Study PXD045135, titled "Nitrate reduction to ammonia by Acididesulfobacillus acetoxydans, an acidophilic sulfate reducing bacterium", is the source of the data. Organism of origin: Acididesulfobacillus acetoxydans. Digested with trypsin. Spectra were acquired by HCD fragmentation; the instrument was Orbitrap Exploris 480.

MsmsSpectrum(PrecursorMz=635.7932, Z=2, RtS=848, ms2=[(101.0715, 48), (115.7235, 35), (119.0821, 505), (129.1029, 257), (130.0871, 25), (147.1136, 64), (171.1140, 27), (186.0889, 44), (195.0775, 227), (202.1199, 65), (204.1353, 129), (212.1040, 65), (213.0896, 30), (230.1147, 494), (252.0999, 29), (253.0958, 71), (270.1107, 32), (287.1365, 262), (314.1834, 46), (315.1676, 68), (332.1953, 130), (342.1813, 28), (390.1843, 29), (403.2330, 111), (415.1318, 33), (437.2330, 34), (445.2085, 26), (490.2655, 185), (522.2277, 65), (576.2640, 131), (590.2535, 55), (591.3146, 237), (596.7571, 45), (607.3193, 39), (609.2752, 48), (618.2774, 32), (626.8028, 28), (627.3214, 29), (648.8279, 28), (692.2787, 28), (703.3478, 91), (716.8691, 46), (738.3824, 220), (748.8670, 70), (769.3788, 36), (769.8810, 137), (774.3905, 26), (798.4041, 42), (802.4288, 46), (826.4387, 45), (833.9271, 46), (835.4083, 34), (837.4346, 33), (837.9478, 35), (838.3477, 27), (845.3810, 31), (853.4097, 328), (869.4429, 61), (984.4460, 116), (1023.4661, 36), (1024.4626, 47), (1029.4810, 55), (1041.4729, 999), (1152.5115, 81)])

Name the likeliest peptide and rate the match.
{"TQGMDFTSAQGK": "99%"}

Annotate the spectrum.
101.0715 = Q immonium | 129.1029 = y1-H2O | 130.0871 = y1-NH3 | 147.1136 = y1 | 186.0889 = internal QG | 202.1199 = a2 | 204.1353 = y2 | 212.1040 = b2-H2O | 213.0896 = b2-NH3 | 230.1147 = b2 | 270.1107 = b3-NH3 | 287.1365 = b3 | 314.1834 = y3-H2O | 315.1676 = y3-NH3 | 332.1953 = y3 | 403.2330 = y4 | 490.2655 = y5 | 576.2640 = y11-H2O++ | 591.3146 = y6 | 738.3824 = y7 | 853.4097 = y8 | 984.4460 = y9 | 1023.4661 = y10-H2O | 1041.4729 = y10 | 1152.5115 = y11-NH3

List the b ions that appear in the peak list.
b2 and b3.

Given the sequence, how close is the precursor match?
Error in ppm: +4.6 (calculated m/z 635.7903).